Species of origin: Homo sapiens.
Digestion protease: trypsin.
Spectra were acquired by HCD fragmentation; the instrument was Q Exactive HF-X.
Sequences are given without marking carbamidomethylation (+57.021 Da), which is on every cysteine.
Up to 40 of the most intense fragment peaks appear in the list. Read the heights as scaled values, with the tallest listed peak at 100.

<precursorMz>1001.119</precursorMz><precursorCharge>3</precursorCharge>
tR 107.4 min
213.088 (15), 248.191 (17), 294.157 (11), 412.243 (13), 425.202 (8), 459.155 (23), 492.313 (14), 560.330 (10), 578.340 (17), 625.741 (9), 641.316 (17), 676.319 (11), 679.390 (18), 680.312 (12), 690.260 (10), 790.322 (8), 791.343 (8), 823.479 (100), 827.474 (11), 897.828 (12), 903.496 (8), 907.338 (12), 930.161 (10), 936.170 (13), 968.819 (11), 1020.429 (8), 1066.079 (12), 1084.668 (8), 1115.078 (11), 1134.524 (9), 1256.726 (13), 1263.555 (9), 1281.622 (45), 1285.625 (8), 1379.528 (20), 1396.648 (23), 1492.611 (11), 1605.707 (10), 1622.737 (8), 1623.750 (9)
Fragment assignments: 248.191: y2+ | 492.313: y4+ | 823.479: y7+ | 412.243: y7++ | 1281.622: y11+ | 641.316: y11++ | 1396.648: y12+ | 294.157: b3+ | 425.202: b4+ | 907.338: b8+ | 1020.429: b9+ | 625.741: b11++ | 1379.528: b12+ | 690.260: b12++ | 1492.611: b13+ | 1605.707: b14+ | 680.312: b7-H3PO4+ | 1622.737: b15-H3PO4+ | 213.088: int. DP | 459.155: int. DPDM | 1623.750: b15-H3PO4+ M+1
Candidate: VGHMS[Phospho]SVELDDELLDPDMDPPHPFPK[Label:2H(4)] (55%); VGHMSS[Phospho]VELDDELLDPDMDPPHPFPK[Label:2H(4)] (45%)
The site of the modification is ambiguous.
Protein match: H(+)/Cl(-) exchange transporter 7 (CLCN7, P51798); Taxon: Homo sapiens